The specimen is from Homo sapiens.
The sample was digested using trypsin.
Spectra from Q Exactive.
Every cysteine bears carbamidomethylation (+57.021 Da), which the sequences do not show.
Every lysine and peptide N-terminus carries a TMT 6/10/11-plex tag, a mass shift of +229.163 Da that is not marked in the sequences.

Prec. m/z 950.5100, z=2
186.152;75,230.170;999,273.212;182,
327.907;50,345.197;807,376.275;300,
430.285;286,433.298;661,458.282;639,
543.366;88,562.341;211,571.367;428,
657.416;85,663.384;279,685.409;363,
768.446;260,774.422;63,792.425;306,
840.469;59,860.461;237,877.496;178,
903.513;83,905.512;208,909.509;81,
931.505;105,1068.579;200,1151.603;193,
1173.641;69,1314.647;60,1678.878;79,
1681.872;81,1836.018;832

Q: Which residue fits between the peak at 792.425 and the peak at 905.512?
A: The gap amounts to 113.087; the matching residue is leucine or isoleucine (L/I) at residue mass 113.084.

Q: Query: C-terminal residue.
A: The residue is lysine (K).

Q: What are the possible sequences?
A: DLLNM[Oxidation]YIETEGK
P(correct): 0.99

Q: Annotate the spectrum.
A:
230.170 cleaved tag
345.197 b1
376.275 y1
430.285 a2
433.298 y2
458.282 b2
543.366 a3
562.341 y3
571.367 b3
657.416 a4
663.384 y4
685.409 b4
768.446 b5-CH4SO
774.422 y5-H2O
792.425 y5
905.512 y6
931.505 b6-CH4SO
1068.579 y7
1173.641 b8-CH4SO

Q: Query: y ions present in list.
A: y1, y2, y3, y4, y5, y6 and y7.

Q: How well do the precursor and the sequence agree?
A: theoretical_mz=950.5105; error=-0.6 ppm.

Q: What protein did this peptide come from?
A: Heat shock protein 105 kDa (HSPH1, Q92598), residues 609 to 620.

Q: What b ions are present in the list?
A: b1, b2, b3 and b4.